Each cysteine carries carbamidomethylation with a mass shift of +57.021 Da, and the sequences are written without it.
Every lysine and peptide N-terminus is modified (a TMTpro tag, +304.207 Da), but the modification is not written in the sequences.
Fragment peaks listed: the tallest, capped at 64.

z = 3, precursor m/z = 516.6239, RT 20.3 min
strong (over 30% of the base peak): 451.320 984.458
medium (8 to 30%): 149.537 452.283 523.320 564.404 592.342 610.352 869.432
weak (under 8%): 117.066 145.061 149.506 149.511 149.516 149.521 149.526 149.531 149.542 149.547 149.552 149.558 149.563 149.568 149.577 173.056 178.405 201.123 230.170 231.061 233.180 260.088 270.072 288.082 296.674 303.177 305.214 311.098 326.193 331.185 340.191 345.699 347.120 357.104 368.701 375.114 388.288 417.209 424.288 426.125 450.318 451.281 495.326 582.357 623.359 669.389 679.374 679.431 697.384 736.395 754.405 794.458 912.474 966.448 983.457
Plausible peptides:
#1 FASSGDDIK (prob. 99%)
Theoretical neutral mass: 1546.8488 Da
Explained intensity: 77%
Bond coverage: 8 of 8
From protein: Protein NEDD1 (NEDD1, Q8NHV4)
Organism: Homo sapiens
Stretches of unproven order: none
Fragment annotation: 117.066 = int. SG-28; 145.061 = int. SG; 173.056 = int. GD; 231.061 = int. DD; 260.088 = int. SGD; 288.082 = int. GDD; 305.214 = tag ion; 347.120 = int. SSGD; 375.114 = int. SGDD; 424.288 = a1; 451.320 = y1; 452.283 = b1; 495.326 = a2; 523.320 = b2; 564.404 = y2; 582.357 = a3; 592.342 = b3-18; 610.352 = b3; 669.389 = a4; 679.374 = b4-18; 679.431 = y3; 697.384 = b4; 736.395 = b5-18; 754.405 = b5; 794.458 = y4; 869.432 = b6; 966.448 = b7-18; 984.458 = b7

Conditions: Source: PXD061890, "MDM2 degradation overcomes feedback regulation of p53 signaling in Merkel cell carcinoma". In terms of species, the sample is from Homo sapiens. Peptides were generated by digestion with trypsin. Acquisition: HCD on Orbitrap Fusion Lumos.